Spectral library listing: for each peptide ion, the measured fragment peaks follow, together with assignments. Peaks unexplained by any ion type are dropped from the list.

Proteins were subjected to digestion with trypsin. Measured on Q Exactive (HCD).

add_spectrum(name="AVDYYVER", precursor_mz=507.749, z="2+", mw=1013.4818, mz=np.array([136.08, 143.12, 158.09, 171.11, 175.12, 286.14, 287.14, 403.23, 442.16, 566.30, 729.36, 844.38]), abundance=np.array([32, 100, 6, 50, 36, 12, 7, 10, 9, 25, 28, 43]), label=["imm. Y", "a2", "y1-NH3", "b2", "y1", "b3", "y2-NH3", "y3", "int. DYY", "y4", "y5", "y6"])
Probability: 0.99

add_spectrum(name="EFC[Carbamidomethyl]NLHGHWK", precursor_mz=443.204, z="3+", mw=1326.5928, mz=np.array([120.08, 129.10, 130.09, 133.04, 147.11, 159.09, 167.09, 195.09, 249.12, 251.15, 259.11, 275.08, 296.15, 316.16, 324.15, 332.15, 332.67, 333.19, 381.17, 388.16, 470.25, 517.74, 525.22, 526.25, 527.27, 582.24, 664.33, 777.42]), abundance=np.array([100, 23, 15, 25, 16, 26, 2, 13, 8, 3, 6, 14, 3, 4, 4, 4, 6, 15, 6, 3, 5, 3, 2, 5, 12, 2, 10, 4]), label=["imm. F", "y1-H2O", "y1-NH3", "imm. C(cam)", "y1", "imm. W", "int. HG-CO", "int. HG", "a2", "int. LH", "b2-H2O", "int. C[Carbamidomethyl]N", "int. HW-CO", "y2-NH3", "int. HW", "int. HGH", "y5²⁺", "y2", "int. GHW", "int. C[Carbamidomethyl]NL", "y3", "y8-NH3²⁺", "int. C[Carbamidomethyl]NLH", "y8²⁺", "y4", "b9-H2O²⁺", "y5", "y6"])
Probability: 0.99

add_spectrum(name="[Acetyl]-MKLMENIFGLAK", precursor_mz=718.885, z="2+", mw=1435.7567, mz=np.array([120.08, 129.10, 130.09, 147.11, 200.14, 201.12, 218.15, 285.13, 302.15, 318.18, 331.23, 375.13, 388.25, 415.24, 488.22, 535.33, 762.46, 891.49, 1022.53, 1135.62]), abundance=np.array([61, 86, 24, 30, 18, 12, 19, 17, 100, 10, 15, 9, 40, 37, 21, 28, 18, 15, 38, 35]), label=["imm. F", "y1-H2O", "y1-NH3", "y1", "y2-H2O", "y2-NH3", "y2", "b2-NH3", "b2", "int. IFG", "y3", "int. MEN", "y4", "b3", "int. LMEN", "y5", "y7", "y8", "y9", "y10"])
Probability: 0.95
Alternatives: MK[Acetyl]LMENIFGLAK [0.05]

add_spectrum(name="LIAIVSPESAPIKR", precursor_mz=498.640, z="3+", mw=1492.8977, mz=np.array([175.12, 199.18, 227.18, 256.13, 284.20, 298.21, 314.14, 449.26, 492.78, 513.35, 584.39, 671.42, 800.47, 897.52, 984.55, 1083.62]), abundance=np.array([17, 100, 32, 5, 12, 13, 6, 40, 12, 29, 8, 34, 15, 55, 35, 16]), label=["y1", "a2", "b2", "int. SAP", "int. AIV", "b3", "int. SPE", "y8²⁺", "y9²⁺", "y4", "y5", "y6", "y7", "y8", "y9", "y10"])
Probability: 0.99

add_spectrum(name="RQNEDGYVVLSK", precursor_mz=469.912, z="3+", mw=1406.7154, mz=np.array([129.10, 130.09, 136.08, 147.11, 215.14, 216.13, 234.14, 347.23, 399.21, 528.25, 545.37, 643.28, 700.31, 863.36]), abundance=np.array([86, 49, 100, 44, 11, 11, 65, 42, 17, 21, 26, 18, 24, 20]), label=["y1-H2O", "y1-NH3", "imm. Y", "y1", "y4-NH3²⁺", "y2-H2O", "y2", "y3", "b3", "b4", "y5", "b5", "b6", "b7"])
Probability: 0.99

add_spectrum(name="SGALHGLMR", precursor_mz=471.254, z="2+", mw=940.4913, mz=np.array([143.12, 145.06, 158.09, 171.11, 175.12, 185.13, 195.09, 216.10, 251.15, 289.13, 306.16, 307.17, 419.25, 476.27, 613.32, 726.41, 797.44]), abundance=np.array([14, 38, 15, 10, 38, 25, 7, 46, 11, 8, 8, 48, 5, 100, 81, 13, 5]), label=["int. GL-CO", "b2", "y1-NH3", "int. GL", "y1", "int. AL", "int. HG", "b3", "int. LH", "y2-NH3", "y2", "y5²⁺", "y3", "y4", "y5", "y6", "y7"])
Probability: 0.99